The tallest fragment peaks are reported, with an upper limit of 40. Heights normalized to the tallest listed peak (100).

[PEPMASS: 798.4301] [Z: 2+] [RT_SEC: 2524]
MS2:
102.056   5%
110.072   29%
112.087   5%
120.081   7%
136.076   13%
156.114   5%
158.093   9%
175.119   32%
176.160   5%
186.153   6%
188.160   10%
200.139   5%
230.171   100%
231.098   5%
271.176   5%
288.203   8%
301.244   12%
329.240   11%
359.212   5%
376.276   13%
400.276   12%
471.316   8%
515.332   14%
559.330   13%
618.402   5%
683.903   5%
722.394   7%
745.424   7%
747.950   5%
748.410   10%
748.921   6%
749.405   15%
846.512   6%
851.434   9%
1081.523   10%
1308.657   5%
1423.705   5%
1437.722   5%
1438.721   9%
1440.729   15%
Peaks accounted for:
102.056	immonium E
112.087	immonium R-NH3
136.076	immonium Y
158.093	y1-NH3
175.119	y1
230.171	tag ion
271.176	y2-NH3
288.203	y2
515.332	y4
559.330	b2
722.394	b3
745.424	y6
851.434	b4
1081.523	b6
1308.657	b8
Proposed peptide: (+229.16)-TK(+100.02)YETELNLR
Conf.: highly likely, 90%
Modifications: a TMT 6/10/11-plex tag on the N-terminus and succinylation on K2
Molecular formula: C67[13C]4H115N16[15N]O24
Theoretical neutral mass: 1594.8405 Da
Precursor mass error: +3.2 ppm
Cleavages seen: 6 of 9
Neutral mass: 1594.846 Da

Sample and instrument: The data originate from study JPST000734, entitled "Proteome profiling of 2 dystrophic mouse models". In terms of species, the sample is from Mus musculus. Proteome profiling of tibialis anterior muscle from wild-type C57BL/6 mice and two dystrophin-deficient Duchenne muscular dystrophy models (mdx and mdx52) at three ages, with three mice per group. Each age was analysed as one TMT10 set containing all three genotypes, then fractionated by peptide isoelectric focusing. Sample conditions: strain: C57BL/6 background; material: tibialis anterior muscle; health: mixed: healthy and Duchenne muscular dystrophy models; multiplexed genotypes: wild type, mdx, mdx52 (3 mice each); fraction: IEF fraction 33. Protease used: trypsin. How were the spectra acquired? On Q Exactive, using HCD.